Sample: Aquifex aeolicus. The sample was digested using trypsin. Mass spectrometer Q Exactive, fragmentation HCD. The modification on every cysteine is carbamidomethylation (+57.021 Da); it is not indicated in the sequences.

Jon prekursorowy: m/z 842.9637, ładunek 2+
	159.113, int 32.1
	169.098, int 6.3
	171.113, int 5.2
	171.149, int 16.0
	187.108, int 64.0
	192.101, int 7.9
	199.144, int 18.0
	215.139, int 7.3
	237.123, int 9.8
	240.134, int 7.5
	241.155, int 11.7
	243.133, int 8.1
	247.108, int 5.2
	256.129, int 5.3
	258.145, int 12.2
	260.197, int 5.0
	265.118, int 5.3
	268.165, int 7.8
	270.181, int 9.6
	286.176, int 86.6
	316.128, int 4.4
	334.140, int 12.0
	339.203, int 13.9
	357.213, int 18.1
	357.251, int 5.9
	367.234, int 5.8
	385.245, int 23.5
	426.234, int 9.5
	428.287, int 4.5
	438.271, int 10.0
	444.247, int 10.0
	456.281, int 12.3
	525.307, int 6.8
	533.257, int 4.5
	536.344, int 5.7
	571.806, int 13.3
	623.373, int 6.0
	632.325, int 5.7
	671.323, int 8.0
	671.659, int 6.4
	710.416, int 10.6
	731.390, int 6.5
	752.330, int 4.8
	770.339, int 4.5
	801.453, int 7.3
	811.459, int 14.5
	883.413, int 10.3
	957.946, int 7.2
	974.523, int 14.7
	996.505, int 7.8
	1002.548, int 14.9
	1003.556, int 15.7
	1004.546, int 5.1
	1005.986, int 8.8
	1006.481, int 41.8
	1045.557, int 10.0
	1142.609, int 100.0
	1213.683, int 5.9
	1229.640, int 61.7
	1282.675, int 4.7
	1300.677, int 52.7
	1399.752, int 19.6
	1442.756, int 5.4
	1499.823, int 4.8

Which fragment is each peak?
- 159.113: a2
- 169.098: b2-H2O
- 171.113: VA internal
- 171.149: VV-CO internal
- 187.108: b2
- 199.144: VV internal
- 237.123: YT-CO internal
- 240.134: VAS-H2O internal
- 247.108: YT-H2O internal
- 256.129: ASP internal
- 258.145: VAS internal
- 260.197: y2
- 265.118: YT internal
- 268.165: b3-H2O
- 270.181: VVA internal
- 286.176: b3
- 357.213: VVAS internal
- 357.251: a4
- 367.234: b4-H2O
- 385.245: b4
- 428.287: a5
- 438.271: b5-H2O
- 456.281: b5
- 525.307: b6-H2O
- 536.344: y4
- 571.806: y10^2
- 623.373: y5
- 811.459: y7
- 974.523: y8
- 1045.557: y9
- 1142.609: y10
- 1229.640: y11
- 1282.675: y12-H2O
- 1300.677: y12
- 1399.752: y13

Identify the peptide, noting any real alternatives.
{"SVVVASPAYTSSYLLK": 0.99}

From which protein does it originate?
Coproporphyrinogen III oxidase (hemG, O67814), residues 249 to 264.